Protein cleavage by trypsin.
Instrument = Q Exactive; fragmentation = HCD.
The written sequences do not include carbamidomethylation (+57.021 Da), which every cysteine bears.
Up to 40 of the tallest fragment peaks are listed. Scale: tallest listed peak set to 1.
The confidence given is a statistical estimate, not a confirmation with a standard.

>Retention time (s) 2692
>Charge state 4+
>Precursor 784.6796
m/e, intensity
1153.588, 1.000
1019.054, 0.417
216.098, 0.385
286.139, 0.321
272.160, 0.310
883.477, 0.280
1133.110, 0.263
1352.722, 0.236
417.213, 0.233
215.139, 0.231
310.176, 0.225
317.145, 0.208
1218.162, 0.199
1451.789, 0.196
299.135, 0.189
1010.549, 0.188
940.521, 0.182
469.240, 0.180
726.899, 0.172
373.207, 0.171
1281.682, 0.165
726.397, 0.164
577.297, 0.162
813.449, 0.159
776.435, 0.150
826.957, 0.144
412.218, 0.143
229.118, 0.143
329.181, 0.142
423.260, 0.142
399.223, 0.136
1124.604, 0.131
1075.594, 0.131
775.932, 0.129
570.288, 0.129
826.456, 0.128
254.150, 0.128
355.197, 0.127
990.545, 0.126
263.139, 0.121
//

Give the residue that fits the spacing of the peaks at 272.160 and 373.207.
A gap of 101.047 fits threonine (T), residue mass 101.048.

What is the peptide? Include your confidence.
SAITNTLGIDLGTLNTVVAKPAGDKFDIYK
Posterior probability: 99%

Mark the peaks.
310.176 [y2]; 423.260 [y3]; 813.449 [y6]; 1153.588 [y10]; 577.297 [y10^2+]; 1281.682 [y11]; 1352.722 [y12]; 1451.789 [y13]; 726.397 [y13^2+]; 775.932 [y14^2+]; 826.456 [y15^2+]; 883.477 [y16^2+]; 990.545 [y18^2+]; 1019.054 [y19^2+]; 1075.594 [y20^2+]; 1133.110 [y21^2+]; 1218.162 [y23^2+]; 272.160 [b3]; 373.207 [b4]; 1010.549 [y19-NH3^2+]; 1124.604 [y21-NH3^2+]; 254.150 [b3-H2O]; 355.197 [b4-H2O]; 469.240 [b5-H2O]; 570.288 [b6-H2O]; 215.139 [int(IT)]; 216.098 [int(TN)]; 229.118 [int(ID)]; 286.139 [int(GID)]; 299.135 [int(TNT-H2O)]; 317.145 [int(TNT)]; 329.181 [int(ITN)]; 399.223 [int(LGID)]; 726.899 [y13^2+ isotope]; 776.435 [y14^2+ isotope]; 826.957 [y15^2+ isotope]

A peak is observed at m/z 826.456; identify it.
m/z 826.456 is assigned as y15^2+, that is, the last 15 residues (TVVAKPAGDKFDIYK), charge 2+.

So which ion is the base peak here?
The identity of the m/z 1153.588 peak is y10: the last 10 residues (PAGDKFDIYK), charge 1+.